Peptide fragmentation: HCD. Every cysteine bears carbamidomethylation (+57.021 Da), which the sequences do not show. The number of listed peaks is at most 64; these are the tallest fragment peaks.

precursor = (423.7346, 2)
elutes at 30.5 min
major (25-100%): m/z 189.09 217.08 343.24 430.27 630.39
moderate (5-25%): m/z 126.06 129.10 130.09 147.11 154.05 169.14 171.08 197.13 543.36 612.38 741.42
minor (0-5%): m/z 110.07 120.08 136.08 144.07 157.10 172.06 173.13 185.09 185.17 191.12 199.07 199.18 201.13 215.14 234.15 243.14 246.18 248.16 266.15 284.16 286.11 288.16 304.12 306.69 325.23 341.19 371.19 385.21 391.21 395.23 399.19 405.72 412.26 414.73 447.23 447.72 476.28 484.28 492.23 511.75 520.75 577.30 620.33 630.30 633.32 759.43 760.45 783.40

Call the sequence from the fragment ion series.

With m/z 423.7346 and charge 2+, the precursor has a neutral mass of 845.455 Da.

We read the y series from the C-terminus, starting from water plus a proton (19.018):
y1 147.11: +128.09 = K
y2 246.18: +99.07 = V
y3 343.24: +97.06 = P
y4 430.27: +87.03 = S
y5 543.36: +113.09 = L/I
y6 630.39: +87.03 = S
y7 759.43: +129.04 = E
Gap between the last y ion and the whole peptide (MH+): 87.03 = S

b series, read from the N-terminus, starting from a proton (1.007):
b2 217.08: +216.07 = a gap (could be D + T, or E + S, in either order)
b3 304.12: +87.04 = S

Assigned peptide SESLSPVK, theoretical mass 845.449 Da. The mass differences alone cannot distinguish L from I.

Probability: 99%
Peak identities: y1-18 (129.10), y1-17 (130.09), y1 (147.11), internal SP-28 (157.10), internal PV-28 (169.14), internal SL-28 (173.13), internal SP (185.09), a2 (189.09), internal PV (197.13), b2-18 (199.07), internal SL (201.13), b2 (217.08), y2 (246.18), internal SPV-18 (266.15), internal SPV (284.16), b3-18 (286.11), internal SLS (288.16), b3 (304.12), y6-18^2+ (306.69), y3-18 (325.23), y3 (343.24), internal SLSP (385.21), b4-18 (399.19), y4-18 (412.26), p-18^2+ (414.73), y4 (430.27), y5 (543.36), y6-18 (612.38), y6 (630.39), y7-18 (741.42), y7 (759.43)